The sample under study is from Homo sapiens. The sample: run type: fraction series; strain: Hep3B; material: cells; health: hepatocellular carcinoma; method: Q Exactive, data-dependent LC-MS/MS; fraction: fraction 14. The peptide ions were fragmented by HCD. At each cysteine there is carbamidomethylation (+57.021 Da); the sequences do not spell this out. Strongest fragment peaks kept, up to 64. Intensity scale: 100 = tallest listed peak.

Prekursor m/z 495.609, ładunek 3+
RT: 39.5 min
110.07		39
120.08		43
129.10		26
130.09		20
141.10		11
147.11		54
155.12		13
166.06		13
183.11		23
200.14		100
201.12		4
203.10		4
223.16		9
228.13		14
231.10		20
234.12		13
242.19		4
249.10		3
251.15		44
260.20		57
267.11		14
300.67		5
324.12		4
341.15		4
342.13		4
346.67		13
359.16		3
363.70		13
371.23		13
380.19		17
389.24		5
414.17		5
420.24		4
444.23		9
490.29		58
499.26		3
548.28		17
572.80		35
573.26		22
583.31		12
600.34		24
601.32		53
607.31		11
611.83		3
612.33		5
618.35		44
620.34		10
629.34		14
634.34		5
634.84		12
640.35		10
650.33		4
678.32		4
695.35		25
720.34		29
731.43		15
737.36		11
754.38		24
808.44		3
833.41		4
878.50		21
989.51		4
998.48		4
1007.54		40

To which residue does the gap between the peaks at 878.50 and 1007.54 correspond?
The interval measures 129.04 and matches glutamate (E), residue mass 129.04.

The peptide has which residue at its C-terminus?
K = lysine.

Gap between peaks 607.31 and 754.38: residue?
Delta = 147.07; match: phenylalanine (F) (residue mass 147.07).

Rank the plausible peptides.
NLLHEFLQTEIK
Match confidence: 99%
Other contenders: none

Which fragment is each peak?
a2	200.14
y4	490.29
y2	260.20
y1	147.11
y5-NH3	601.32
y5	618.35
internal LH	251.15
imm(F)	120.08
y8	1007.54
imm(H)	110.07
y9^2+	572.80
y1-H2O	129.10
y5-H2O	600.34
b6	754.38
y7	878.50
internal TE	231.10
y1-NH3	130.09
internal LHE	380.19
y6	731.43
b2	228.13
internal HE	267.11
y10^2+	629.34
y3-H2O	371.23
b6-NH3	737.36
b5	607.31
y10-H2O^2+	620.34
internal LH-CO	223.16
y3	389.24
y5-H2O^2+	300.67
internal HEF	414.17
y2-H2O	242.19
internal QTE-H2O	341.15
internal TE-CO	203.10
internal QTE	359.16
internal HE-H2O	249.10

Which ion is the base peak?
Identity of m/z 200.14: a2 - the first 2 residues (NL), charge 1+, minus CO.